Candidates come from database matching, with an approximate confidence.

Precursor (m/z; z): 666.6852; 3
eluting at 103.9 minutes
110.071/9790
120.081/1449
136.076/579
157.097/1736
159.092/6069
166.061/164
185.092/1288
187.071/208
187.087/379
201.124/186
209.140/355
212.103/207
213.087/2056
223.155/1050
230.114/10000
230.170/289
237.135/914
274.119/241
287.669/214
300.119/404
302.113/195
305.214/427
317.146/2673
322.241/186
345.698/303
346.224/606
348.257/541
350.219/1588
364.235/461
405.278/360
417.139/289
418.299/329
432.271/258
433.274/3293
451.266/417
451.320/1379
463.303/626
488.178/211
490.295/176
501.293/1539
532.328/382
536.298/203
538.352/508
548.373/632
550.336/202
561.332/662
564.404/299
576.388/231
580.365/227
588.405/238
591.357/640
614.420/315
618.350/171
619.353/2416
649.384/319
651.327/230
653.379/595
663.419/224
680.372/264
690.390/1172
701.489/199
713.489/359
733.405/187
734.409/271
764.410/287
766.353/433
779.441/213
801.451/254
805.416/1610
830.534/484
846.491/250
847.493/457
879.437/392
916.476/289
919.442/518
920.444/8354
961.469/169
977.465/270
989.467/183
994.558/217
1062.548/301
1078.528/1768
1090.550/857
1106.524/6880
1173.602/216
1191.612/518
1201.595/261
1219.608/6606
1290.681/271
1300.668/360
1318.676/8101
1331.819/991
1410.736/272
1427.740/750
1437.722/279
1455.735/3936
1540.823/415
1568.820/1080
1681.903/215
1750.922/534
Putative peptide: (+304.21)-QWADDWLVHLISPN, probability 0.99
Molecular formula: C87[13C]7H137N21[15N]2O25
Monoisotopic mass: 1997.0332 Da
Mass error: +0.3 ppm
Share of listed intensity explained: 80%
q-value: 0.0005
Precursor neutral mass: 1997.034 Da
Termini: one end was not made by the enzyme
Order taken from the database: P13-N14
Annotation: y2 = 230.114; y3 = 317.146; y6 = 680.372; y7 = 779.441; b1 = 433.274; b2 = 619.353; b3 = 690.390; b4 = 805.416; b5 = 920.444; b6 = 1106.524; b7 = 1219.608; b8 = 1318.676; b9 = 1455.735; b10 = 1568.820; b11 = 1681.903; y2-H2O = 212.103; y2-NH3 = 213.087; y3-NH3 = 300.119; b7-H2O = 1201.595; b8-H2O = 1300.668; b9-H2O = 1437.722; b12-H2O = 1750.922; a1 = 405.278; a2 = 591.357; a6 = 1078.528; a7 = 1191.612; a8 = 1290.681; a9 = 1427.740; a10 = 1540.823; internal SP-CO = 157.097; internal SP = 185.092; internal AD = 187.071; internal IS = 201.124; internal VH-CO = 209.140; internal VH = 237.135; internal DW-CO = 274.119; internal DW = 302.113; internal LVH = 350.219; internal HLI = 364.235; internal DDW = 417.139; internal HLIS = 451.266; internal LVHL = 463.303; internal WADD = 488.178; internal WLVH = 536.298; H immonium = 110.071; W immonium = 159.092; cleaved tag = 305.214

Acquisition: Sample source (organism): Rattus norvegicus. The sample: material: hippocampus; time: young adult (8 weeks old at start); tmt mix: ethanol gavage and water gavage rats; fraction: 10. Protease: trypsin. Recorded on Q Exactive HF.